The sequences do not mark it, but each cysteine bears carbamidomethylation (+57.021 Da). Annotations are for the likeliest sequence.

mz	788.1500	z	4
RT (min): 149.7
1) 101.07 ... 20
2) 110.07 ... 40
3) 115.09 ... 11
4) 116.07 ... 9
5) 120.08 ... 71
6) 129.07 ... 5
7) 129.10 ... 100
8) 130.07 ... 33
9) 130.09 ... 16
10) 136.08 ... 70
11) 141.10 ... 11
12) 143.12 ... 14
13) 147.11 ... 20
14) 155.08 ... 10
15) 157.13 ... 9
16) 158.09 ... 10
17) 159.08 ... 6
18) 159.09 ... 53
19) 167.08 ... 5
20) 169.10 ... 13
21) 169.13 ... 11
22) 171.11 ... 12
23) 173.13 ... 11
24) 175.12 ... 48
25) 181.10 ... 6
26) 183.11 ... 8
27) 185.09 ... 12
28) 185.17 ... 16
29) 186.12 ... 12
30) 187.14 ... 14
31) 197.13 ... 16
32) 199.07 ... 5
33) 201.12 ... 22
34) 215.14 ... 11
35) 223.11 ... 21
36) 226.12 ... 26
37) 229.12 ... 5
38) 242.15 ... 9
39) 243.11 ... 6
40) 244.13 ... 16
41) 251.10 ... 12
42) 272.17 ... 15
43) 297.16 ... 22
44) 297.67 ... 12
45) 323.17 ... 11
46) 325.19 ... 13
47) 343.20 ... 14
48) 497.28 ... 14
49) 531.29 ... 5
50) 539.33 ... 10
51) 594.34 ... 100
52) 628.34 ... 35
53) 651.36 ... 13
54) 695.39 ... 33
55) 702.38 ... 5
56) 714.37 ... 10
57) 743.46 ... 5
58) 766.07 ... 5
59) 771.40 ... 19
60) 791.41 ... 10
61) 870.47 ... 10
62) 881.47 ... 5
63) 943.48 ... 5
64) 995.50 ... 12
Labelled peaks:
ion	m/z
immonium Q	101.07
y1-17	158.09
immonium W	159.09
y1	175.12
b2-18	226.12
b2	244.13
y2	272.17
internal-PAQ	297.16
y5^2+	297.67
internal-PPQ	323.17
b3-18	325.19
b3	343.20
y4	497.28
y5	594.34
y6	695.39
y7	881.47
y8	995.50
Top candidate: DKVVALAEGREWSLESSPAQNWTPPQPR isolated at M+1 (probable, 85%)
Modifications: none; Calculated mass: 3147.5738 Da; Cleavages seen: 9 of 27; Protein's organism: Homo sapiens; Stretches of unproven order: D1-K2, V4-Q20, P25-Q26

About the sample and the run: Taxonomy: Homo sapiens. Sample conditions: material: primary fibroblasts; treatment: untreated control; extract: cytoplasmic fraction; method: LC-MS/MS data-dependent, Q Exactive, label-free. Peptides were generated by digestion with trypsin. The fragments were produced by HCD.